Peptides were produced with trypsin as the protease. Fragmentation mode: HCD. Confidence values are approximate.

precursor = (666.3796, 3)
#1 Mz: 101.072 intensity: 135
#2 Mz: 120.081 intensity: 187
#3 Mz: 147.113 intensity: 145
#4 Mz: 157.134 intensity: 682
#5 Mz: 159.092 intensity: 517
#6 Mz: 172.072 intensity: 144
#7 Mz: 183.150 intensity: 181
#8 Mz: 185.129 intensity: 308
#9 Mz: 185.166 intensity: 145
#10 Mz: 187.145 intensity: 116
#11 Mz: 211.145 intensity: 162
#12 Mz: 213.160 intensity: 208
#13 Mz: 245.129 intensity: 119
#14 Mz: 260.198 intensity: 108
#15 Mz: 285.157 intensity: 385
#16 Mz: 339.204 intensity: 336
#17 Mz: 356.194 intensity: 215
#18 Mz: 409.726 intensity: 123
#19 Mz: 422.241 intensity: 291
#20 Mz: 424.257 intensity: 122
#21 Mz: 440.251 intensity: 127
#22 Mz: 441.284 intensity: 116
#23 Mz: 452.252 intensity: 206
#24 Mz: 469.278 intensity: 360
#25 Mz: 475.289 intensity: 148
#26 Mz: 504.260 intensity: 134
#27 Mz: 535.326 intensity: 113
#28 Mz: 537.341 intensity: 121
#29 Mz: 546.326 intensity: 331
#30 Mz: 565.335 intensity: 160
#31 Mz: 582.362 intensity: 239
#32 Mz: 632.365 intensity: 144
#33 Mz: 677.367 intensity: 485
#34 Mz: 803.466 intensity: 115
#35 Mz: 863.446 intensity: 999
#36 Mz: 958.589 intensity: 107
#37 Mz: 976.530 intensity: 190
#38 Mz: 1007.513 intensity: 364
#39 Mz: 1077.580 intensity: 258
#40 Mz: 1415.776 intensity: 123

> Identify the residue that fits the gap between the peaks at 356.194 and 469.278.
Spacing 113.084 -> leucine or isoleucine (L/I), residue mass 113.084.

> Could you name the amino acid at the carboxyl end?
Lysine, i.e. K.

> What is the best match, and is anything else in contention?
AIGNIIPLQTLWMANTIK (0.99)

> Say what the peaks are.
101.07 is immonium Q, 147.11 is y1, 157.13 is a2, 159.09 is immonium W, 172.07 is int. GN, 183.15 is int. IP-CO, 185.13 is b2, 211.15 is int. IP, 260.20 is y2, 285.16 is int. IGN, 339.20 is int. PLQ, 356.19 is b4, 440.25 is int. PLQT, 441.28 is a5, 452.25 is b5-NH3, 469.28 is b5, 475.29 is y4, 546.33 is y5, 565.34 is b6-NH3, 582.36 is b6, 677.37 is y6, 863.45 is y7, 976.53 is y8, 1077.58 is y9, 1415.78 is y12